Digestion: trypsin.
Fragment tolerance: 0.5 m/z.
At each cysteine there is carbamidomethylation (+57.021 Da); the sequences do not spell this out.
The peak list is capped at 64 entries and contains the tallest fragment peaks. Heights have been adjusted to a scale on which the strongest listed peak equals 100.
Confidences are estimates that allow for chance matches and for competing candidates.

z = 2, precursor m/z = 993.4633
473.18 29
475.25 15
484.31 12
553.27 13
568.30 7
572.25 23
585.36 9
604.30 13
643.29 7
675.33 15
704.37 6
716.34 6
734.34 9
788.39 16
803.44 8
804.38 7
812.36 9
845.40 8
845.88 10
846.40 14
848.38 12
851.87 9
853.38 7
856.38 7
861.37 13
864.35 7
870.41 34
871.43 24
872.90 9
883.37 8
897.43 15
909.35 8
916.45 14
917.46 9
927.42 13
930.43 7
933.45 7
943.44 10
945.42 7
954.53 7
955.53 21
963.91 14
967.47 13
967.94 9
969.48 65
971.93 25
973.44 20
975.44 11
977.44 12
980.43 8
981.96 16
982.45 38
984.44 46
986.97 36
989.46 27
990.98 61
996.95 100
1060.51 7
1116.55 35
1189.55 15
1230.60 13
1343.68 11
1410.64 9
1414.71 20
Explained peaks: 475.25 y4, 604.30 y5 +E, 675.33 y6 +A, 788.39 y7 +L, 916.45 y8 +Q, 1116.55 y10 +EA, 1343.68 y12 +NL, 1414.71 y13 +A, 473.18 b3 +DEK(+100.02), 572.25 b4 +V, 643.29 b5 +A, 870.41 b7 +NL, 853.38 b7-NH3, 982.45 b8-NH3, 984.44 precursor-H2O^2+, 871.43 b7 M+1, 917.46 y8 M+1
Candidates:
1. DEK(+100.02)VANLEAQLAEAQTR (confidence 0.85)
Precursor error: -29.2 ppm
Matched intensity: 33%
Backbone bonds with an ion: 9 of 16
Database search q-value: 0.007
Neutral mass: 1984.912 Da
Order not fixed by the main ion series: D1-K3, N6-L7, E8-A9, A14-R17